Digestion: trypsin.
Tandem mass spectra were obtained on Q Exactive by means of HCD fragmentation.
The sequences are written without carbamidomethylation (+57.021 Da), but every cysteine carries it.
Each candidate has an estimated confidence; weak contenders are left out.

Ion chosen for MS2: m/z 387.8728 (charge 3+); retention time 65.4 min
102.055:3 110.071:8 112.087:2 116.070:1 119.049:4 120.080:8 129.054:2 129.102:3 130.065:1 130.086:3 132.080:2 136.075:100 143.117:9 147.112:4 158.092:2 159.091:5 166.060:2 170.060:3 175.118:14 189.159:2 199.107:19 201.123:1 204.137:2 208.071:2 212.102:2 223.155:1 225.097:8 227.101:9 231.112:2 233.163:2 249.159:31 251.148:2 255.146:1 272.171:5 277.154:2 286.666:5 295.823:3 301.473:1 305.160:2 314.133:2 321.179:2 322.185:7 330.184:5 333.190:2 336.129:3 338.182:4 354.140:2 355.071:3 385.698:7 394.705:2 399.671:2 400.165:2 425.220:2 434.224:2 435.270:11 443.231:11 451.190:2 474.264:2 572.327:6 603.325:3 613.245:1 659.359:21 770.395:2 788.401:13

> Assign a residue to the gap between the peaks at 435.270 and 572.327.
For a gap of 137.057, the match is histidine (H), with residue mass 137.059.

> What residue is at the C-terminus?
That is arginine (R).

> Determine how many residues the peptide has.
9 residues.

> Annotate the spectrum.
y1 +R: 175.118
y2 +F: 322.185
y3 +L: 435.270
y4 +H: 572.327
y4++: 286.666
y5 +S: 659.359
y5++: 330.184
y6 +E: 788.401
y6++: 394.705
y7++ +P: 443.231
y7+++: 295.823
b2 +YL: 277.154
y1-NH3: 158.092
y2-NH3: 305.160
y5-H2O++: 321.179
y6-H2O: 770.395
y6-H2O++: 385.698
y7-H2O++: 434.224
a2: 249.159
int PE-CO: 199.107
int HL-CO: 223.155
int SH: 225.097
int PE: 227.101
int HL: 251.148
int PES: 314.133
int ESH-H2O: 336.129
int SHL: 338.182
int ESH: 354.140
int PESH: 451.190
E immonium: 102.055
H immonium: 110.071
R-NH3 immonium: 112.087
F immonium: 120.080
Y immonium: 136.075

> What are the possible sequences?
YLPESHLFR
Match probability: 0.99